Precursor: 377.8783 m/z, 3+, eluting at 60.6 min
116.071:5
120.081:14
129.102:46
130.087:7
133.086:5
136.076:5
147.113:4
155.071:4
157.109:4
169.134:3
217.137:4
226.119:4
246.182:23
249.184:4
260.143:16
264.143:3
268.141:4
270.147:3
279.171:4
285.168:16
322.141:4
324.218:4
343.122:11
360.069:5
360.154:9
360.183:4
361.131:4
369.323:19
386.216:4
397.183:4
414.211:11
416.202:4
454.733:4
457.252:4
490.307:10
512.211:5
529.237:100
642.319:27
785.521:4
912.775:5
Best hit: RQEDLIMKV
Confidence: 0.99
Alternative assignments: none
Matched intensity: 52% | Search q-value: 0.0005 | Observed mass: 1130.613 Da | Residues the ladder does not order: R1-Q2, I6-M7, K8-V9
Annotated peaks: y2 +KV = 246.182 | y4 +IM = 490.307 | b2 +RQ = 285.168 | b3 +E = 414.211 | b4 +D = 529.237 | b5 +L = 642.319 | b2-NH3 = 268.141 | b3-NH3 = 397.183 | b4-NH3 = 512.211 | a3 = 386.216 | int(MK) = 260.143

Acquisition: Sample organism: Homo sapiens. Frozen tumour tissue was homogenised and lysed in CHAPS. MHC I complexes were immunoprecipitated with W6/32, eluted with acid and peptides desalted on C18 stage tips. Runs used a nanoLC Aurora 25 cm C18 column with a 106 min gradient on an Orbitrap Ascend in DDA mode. Enzyme field: none; sample not digested. Measurements were performed with Orbitrap Ascend as the instrument.